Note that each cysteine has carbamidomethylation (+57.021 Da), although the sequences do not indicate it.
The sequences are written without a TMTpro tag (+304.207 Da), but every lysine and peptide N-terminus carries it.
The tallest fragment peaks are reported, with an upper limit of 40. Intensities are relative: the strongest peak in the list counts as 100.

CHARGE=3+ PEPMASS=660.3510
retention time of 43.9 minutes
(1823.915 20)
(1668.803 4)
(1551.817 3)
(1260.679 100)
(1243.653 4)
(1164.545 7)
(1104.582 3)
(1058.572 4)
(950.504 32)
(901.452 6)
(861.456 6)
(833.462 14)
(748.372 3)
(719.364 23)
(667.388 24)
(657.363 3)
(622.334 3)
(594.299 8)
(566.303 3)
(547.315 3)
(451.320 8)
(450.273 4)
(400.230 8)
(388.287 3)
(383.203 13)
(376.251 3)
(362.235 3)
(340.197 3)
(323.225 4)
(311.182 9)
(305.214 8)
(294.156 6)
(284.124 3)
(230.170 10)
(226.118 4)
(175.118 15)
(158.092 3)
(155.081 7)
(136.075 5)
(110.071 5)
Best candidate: GANGDPGRPGEPGLPGAR
Match confidence: 0.60
Other possibilities: GGQGDPGRPGEPGLPGAR [0.30]
The fragments do not clearly separate these candidates.
Measured neutral mass: 1978.031 Da
Ions assigned (first sequence): {"y(13)": 1260.679, "y(10)": 950.504, "y(7)": 667.388, "b(5)": 719.364, "y(1)": 175.118, "y(4)-NH3": 383.203, "internal PGR": 311.182, "intact tag": 305.214, "y(4)": 400.230, "internal PGRPGE": 594.299, "internal PG": 155.081, "y(13)-NH3": 1243.653, "internal PGA": 226.118, "internal PGE": 284.124, "y(1)-NH3": 158.092, "b(1)": 362.235, "y(13)-NH3²⁺": 622.334, "b(3)": 547.315}

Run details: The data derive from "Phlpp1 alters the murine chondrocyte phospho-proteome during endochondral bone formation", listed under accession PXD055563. The analysed material came from Mus musculus. Experimental condition: material: chondrocytes; extract: total protein (unenriched); fraction: 04. The protease here was trypsin. The peptides were measured on Orbitrap Fusion Lumos.